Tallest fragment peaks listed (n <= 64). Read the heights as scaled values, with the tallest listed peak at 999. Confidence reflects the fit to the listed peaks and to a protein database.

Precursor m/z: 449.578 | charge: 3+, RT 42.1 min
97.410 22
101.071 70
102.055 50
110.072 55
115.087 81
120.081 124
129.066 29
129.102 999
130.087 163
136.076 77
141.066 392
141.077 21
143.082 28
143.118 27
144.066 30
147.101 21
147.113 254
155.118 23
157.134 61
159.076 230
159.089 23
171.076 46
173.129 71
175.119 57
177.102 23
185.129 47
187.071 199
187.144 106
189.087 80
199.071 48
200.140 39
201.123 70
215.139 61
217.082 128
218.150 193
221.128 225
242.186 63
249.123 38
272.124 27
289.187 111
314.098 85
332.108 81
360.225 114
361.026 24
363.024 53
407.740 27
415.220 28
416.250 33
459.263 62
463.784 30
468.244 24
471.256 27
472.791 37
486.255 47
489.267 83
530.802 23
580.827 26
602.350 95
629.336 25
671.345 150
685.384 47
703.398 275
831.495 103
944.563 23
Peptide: ADTDLKTLEAAAK (prob. 0.99)
Formula: C57H99N15O22
Monoisotopic mass: 1345.7089 Da
Share of listed intensity explained: 58%
Cleavages seen: 10 of 12
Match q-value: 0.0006
Peptide ends: one end was not made by the enzyme
Annotation:
97.410 22 "none"
101.071 70 "none"
102.055 50 "Imm-E"
110.072 55 "none"
115.087 81 "none"
120.081 124 "none"
129.066 29 "none"
129.102 999 "y1-H2O"
130.087 163 "y1-NH3"
136.076 77 "none"
141.066 392 "none"
141.077 21 "none"
143.082 28 "none"
143.118 27 "none"
144.066 30 "none"
147.101 21 "none"
147.113 254 "y1"
155.118 23 "none"
157.134 61 "none"
159.076 230 "a2"
159.089 23 "none"
171.076 46 "none"
173.129 71 "none"
175.119 57 "none"
177.102 23 "none"
185.129 47 "none"
187.071 199 "b2"
187.144 106 "none"
189.087 80 "none"
199.071 48 "none"
200.140 39 "y2-H2O"
201.123 70 "y2-NH3"
215.139 61 "none"
217.082 128 "none"
218.150 193 "y2"
221.128 225 "none"
242.186 63 "none"
249.123 38 "none"
272.124 27 "int(EAA)"
289.187 111 "y3"
314.098 85 "int(DTD-H2O)"
332.108 81 "int(DTD)"
360.225 114 "y4"
361.026 24 "none"
363.024 53 "none"
407.740 27 "y8-NH3++"
415.220 28 "int(TLEA)"
416.250 33 "y8++"
459.263 62 "none"
463.784 30 "y9-H2O++"
468.244 24 "none"
471.256 27 "y5-H2O"
472.791 37 "y9++"
486.255 47 "none"
489.267 83 "y5"
530.802 23 "none"
580.827 26 "y11++"
602.350 95 "y6"
629.336 25 "y12-H2O++"
671.345 150 "none"
685.384 47 "y7-H2O"
703.398 275 "y7"
831.495 103 "y8"
944.563 23 "none"

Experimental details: Protease for the digest: trypsin. Tandem mass spectra were obtained on Q Exactive by means of HCD fragmentation.